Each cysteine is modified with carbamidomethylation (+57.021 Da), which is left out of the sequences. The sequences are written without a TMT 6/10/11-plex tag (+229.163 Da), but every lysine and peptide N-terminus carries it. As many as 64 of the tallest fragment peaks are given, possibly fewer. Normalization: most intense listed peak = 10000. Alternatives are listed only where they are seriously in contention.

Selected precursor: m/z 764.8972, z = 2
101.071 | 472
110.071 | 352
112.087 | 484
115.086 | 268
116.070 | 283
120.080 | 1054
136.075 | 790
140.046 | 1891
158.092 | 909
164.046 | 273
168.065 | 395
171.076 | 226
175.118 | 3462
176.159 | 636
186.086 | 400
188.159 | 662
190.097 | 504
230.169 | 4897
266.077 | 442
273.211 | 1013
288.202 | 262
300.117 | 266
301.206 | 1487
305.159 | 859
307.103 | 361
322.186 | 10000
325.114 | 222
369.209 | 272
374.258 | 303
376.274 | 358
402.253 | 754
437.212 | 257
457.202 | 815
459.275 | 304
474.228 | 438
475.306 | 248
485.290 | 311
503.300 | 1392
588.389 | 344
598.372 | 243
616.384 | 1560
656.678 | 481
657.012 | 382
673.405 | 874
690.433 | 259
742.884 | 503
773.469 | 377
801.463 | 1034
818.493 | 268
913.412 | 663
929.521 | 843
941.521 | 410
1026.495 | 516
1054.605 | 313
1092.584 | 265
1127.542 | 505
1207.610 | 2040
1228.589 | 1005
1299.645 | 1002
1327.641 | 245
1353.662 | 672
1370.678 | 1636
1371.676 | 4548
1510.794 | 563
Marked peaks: 322.186 [y2], 230.169 [tag ion], 175.118 [y1], 1207.610 [b9], 616.384 [b4], 301.206 [b1], 503.300 [b3], 120.080 [imm(F)], 801.463 [b6], 273.211 [a1], 1228.589 [y10], 158.092 [y1-NH3], 673.405 [b5], 305.159 [y2-NH3], 929.521 [b7], 136.075 [imm(Y)], 402.253 [b2], 913.412 [y7], 1026.495 [y8], 1127.542 [y9], 112.087 [imm(R-NH3)], 101.071 [imm(Q)], 186.086 [int(GQ)], 773.469 [a6], 588.389 [a4], 485.290 [b3-H2O], 374.258 [a2], 1092.584 [b8], 437.212 [y3], 475.306 [a3], 598.372 [b4-H2O]
Call: ATTLGQQYDFR [99%]
Molecular formula: C65[13C]4H106N17[15N]O21
Monoisotopic mass: 1527.7884 Da
Error: -5.6 ppm
Cleavages seen: 10 of 10
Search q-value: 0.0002
Protein match: Metalloendopeptidase (NEMVEDRAFT_v1g86037, A7RLE7)
Location: 107-117

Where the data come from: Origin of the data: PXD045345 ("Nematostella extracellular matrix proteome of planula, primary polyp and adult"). The sample was prepared from Nematostella vectensis. The protein sample was treated with trypsin for digestion. These spectra were measured on Q Exactive.